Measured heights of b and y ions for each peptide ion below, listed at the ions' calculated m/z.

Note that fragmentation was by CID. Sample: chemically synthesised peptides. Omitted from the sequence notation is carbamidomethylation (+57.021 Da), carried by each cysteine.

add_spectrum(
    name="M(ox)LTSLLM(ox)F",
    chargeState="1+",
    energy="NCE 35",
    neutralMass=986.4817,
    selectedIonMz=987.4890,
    mz=[313.12, 362.17, 426.21, 449.21, 539.29, 562.29, 626.32, 675.37, 727.37, 822.41, 840.45],
    intensity=[90, 80, 230, 30, 120, 330, 290, 790, 420, 1000, 50],
    annotation=["y2", "b3", "y3", "b4", "y4", "b5", "y5", "b6", "y6", "b7", "y7"]
)

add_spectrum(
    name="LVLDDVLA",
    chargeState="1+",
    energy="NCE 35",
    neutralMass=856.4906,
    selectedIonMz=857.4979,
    mz=[441.27, 556.30, 645.35, 655.37, 768.45],
    intensity=[90, 170, 70, 930, 1000],
    annotation=["b4", "b5", "y6", "b6", "b7"]
)

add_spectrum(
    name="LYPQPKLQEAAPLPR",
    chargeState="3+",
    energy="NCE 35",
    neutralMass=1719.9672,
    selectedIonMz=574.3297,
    mz=[277.15, 482.31, 610.36, 620.34, 722.92],
    intensity=[30, 1000, 30, 40, 290],
    annotation=["b2", "y4", "y11^2", "b11^2", "y13^2"]
)

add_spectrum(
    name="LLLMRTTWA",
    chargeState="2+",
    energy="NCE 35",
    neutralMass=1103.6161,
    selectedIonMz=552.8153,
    mz=[227.18, 276.13, 340.26, 377.18, 415.25, 439.73, 471.30, 478.23, 496.27, 508.29, 627.40, 634.33, 728.45, 765.37, 829.50, 878.46, 991.54],
    intensity=[210, 110, 60, 80, 50, 410, 40, 80, 70, 1000, 90, 110, 40, 170, 310, 620, 10],
    annotation=["b2", "y2", "b3", "y3", "b7^2", "y7^2", "b4", "y4", "y8^2", "b8^2", "b5", "y5", "b6", "y6", "b7", "y7", "y8"]
)

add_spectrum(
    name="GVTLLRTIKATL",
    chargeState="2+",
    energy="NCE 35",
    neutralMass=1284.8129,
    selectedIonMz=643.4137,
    mz=[258.14, 432.28, 484.31, 491.82, 514.84, 527.34, 545.37, 565.37, 577.87, 614.90, 741.46, 802.51, 854.55, 915.60, 982.64, 1053.68],
    intensity=[10, 30, 10, 20, 20, 150, 10, 60, 90, 1000, 20, 20, 130, 20, 60, 60],
    annotation=["b3", "y4", "b5", "b9^2", "y9^2", "b10^2", "y5", "y10^2", "b11^2", "y11^2", "b7", "y7", "b8", "y8", "b9", "b10"]
)

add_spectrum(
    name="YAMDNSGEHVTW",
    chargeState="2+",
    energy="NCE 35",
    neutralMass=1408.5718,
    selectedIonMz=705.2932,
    mz=[205.10, 235.11, 306.14, 366.15, 405.21, 481.18, 503.19, 542.27, 552.72, 588.24, 595.22, 603.25, 623.76, 671.31, 682.25, 728.34, 739.27, 815.37, 868.31, 929.41, 1005.37, 1044.44, 1104.44, 1175.48, 1205.49],
    intensity=[111, 185, 259, 56, 37, 204, 74, 167, 111, 463, 981, 1000, 167, 93, 167, 148, 37, 259, 37, 259, 93, 278, 481, 352, 481],
    annotation=["y1", "b2", "y2", "b3", "y3", "b4", "b9^2", "y4", "b10^2", "y10^2", "b5", "b11^2", "y11^2", "y5", "b6", "y6", "b7", "y7", "b8", "y8", "b9", "y9", "b10", "y10", "b11"]
)

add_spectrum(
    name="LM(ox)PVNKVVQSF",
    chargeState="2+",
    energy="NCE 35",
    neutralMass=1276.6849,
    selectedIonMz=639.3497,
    mz=[253.12, 261.13, 381.18, 411.23, 449.26, 457.25, 480.25, 509.29, 513.29, 556.81, 571.29, 579.31, 582.81, 699.39, 707.41, 798.45, 821.45, 897.52, 1017.57, 1025.58, 1112.61],
    intensity=[60, 270, 70, 10, 10, 70, 30, 210, 170, 280, 20, 30, 30, 20, 20, 60, 70, 130, 1000, 80, 10],
    annotation=["y2", "b2", "y3", "y7^2", "b8^2", "b4", "y4", "y9^2", "b9^2", "b10^2", "b5", "y5", "y10^2", "b6", "y6", "b7", "y7", "b8", "y9", "b9", "b10"]
)